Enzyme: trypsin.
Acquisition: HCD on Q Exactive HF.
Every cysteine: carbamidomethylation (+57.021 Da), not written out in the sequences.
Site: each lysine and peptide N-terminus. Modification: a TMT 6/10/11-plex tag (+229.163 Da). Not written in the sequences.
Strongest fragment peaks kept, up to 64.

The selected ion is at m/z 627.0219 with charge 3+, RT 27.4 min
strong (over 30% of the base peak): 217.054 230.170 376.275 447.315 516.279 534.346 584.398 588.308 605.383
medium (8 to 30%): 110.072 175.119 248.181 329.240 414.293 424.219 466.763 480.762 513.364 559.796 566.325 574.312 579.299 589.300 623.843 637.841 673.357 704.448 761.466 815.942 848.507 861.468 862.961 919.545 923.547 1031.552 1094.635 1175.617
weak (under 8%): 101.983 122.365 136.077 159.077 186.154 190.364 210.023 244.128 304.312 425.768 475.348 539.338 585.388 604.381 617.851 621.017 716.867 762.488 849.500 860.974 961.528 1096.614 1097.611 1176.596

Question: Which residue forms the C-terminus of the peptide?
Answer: Lysine, i.e. K.

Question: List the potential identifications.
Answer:
* RMENSLASGVASAK 0.99

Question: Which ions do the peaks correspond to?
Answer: 605.383 -> y(4); 534.346 -> y(3); 376.275 -> y(1); 588.308 -> b(9) 2+; 230.170 -> tag ion; 447.315 -> y(2); 516.279 -> b(7) 2+; 637.841 -> b(10) 2+; 1175.617 -> b(9); 848.507 -> y(7); 761.466 -> y(6); 579.299 -> b(9)-H2O 2+; 480.762 -> b(6) 2+; 673.357 -> b(11) 2+; 1031.552 -> b(7); 424.219 -> b(5) 2+; 559.796 -> b(8) 2+; 919.545 -> y(8); 704.448 -> y(5); 159.077 -> internal AS; 621.017 -> precursor-H2O 3+; 716.867 -> b(12) 2+; 244.128 -> internal SGV